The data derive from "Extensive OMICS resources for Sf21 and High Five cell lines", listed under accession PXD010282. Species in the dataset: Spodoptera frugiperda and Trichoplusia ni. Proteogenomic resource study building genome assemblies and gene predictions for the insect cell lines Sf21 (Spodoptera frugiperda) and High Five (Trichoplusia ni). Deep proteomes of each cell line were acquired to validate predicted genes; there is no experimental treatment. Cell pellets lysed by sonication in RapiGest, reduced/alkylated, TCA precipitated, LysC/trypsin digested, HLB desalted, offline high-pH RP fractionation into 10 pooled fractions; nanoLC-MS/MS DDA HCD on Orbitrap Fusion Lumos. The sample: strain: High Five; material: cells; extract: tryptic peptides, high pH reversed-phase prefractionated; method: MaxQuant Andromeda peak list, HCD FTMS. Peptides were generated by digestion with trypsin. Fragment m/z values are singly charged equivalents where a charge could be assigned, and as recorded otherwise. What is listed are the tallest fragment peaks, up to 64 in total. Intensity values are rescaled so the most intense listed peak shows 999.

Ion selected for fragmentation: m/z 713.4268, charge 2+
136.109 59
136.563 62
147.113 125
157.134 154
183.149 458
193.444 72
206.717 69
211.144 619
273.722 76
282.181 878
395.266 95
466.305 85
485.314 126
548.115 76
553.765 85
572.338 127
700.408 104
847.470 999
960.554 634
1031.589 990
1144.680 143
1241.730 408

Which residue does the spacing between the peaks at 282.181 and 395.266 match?
The gap equals 113.085 and corresponds to leucine or isoleucine (L/I), which has a residue mass of 113.084.

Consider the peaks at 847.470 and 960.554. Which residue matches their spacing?
A residue mass of 113.084, that of leucine or isoleucine (L/I), matches the observed gap of 113.084.

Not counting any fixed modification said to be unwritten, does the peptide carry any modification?
No, none to report.

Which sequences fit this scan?
AIPLAIFQSPAAVK
Assignment confidence: high

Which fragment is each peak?
147.113 y1; 485.314 y5; 572.338 y6; 700.408 y7; 847.470 y8; 960.554 y9; 1031.589 y10; 1144.680 y11; 1241.730 y12; 282.181 b3; 395.266 b4; 466.305 b5; 157.134 a2; 183.149 internal-IP-CO; 211.144 internal-IP

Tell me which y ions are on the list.
y1, y5, y6, y7, y8, y9, y10, y11 and y12.

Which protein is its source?
DNA polymerase epsilon catalytic subunit (LOC113505019, A0A7E5WSR5, Trichoplusia ni), residues 1096 to 1109.

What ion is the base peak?
mz=847.470; ion=y8; description=the last 8 residues (FQSPAAVK), charge 1+